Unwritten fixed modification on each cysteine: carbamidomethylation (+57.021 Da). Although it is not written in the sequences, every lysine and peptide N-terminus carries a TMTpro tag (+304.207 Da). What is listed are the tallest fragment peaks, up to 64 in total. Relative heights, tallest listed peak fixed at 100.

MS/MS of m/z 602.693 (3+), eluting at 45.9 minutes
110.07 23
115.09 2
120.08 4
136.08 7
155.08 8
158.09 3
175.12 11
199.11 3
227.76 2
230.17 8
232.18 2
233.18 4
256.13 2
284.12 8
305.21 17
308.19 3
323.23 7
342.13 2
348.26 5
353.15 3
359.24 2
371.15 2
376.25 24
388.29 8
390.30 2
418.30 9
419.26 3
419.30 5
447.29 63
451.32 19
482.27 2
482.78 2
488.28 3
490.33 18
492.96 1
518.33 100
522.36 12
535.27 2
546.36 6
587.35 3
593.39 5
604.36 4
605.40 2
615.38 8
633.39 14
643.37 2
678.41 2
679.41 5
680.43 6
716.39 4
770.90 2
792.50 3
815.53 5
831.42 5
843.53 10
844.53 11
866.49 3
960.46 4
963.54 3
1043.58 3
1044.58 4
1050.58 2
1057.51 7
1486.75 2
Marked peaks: y1 = 451.32, y2 = 522.36, y3 = 593.39, y4 = 680.43, y6 = 866.49, y7 = 963.54, y7 2+ = 482.27, b1 = 418.30, b2 = 546.36, b3 = 633.39, b5 = 843.53, b3-H2O = 615.38, a1 = 390.30, a3 = 605.40, a5 = 815.53, intact tag = 305.21, y7 2+ 13C = 482.78, b5 13C = 844.53
Proposed sequence: LQSPLPGESAAK (prob. 0.99)
Molecular formula: C68[13C]14H138N16[15N]4O24
Monoisotopic mass: 1805.0544 Da
Intensity explained: 26%
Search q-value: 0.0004
Protein's organism: Homo sapiens
Order taken from the database: P4-L5, G7-E8

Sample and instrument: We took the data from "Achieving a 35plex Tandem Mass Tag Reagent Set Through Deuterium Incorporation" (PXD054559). organism=Homo sapiens. Protein digestion was performed with trypsin. MS/MS fragmentation: HCD.